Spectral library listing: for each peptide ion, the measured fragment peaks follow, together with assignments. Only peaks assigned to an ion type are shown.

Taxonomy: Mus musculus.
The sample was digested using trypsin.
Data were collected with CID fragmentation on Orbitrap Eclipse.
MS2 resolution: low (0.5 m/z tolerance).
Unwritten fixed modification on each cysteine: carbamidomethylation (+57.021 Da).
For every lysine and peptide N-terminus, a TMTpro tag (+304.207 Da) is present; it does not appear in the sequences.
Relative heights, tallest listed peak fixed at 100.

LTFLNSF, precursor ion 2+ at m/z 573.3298
253.13   5.3 y2
367.35   4.2 y3
564.33   100.0 p-H2O^2
779.67   47.8 b4
893.55   15.4 b5
962.55   3.2 b6-H2O
Estimated probability: 98%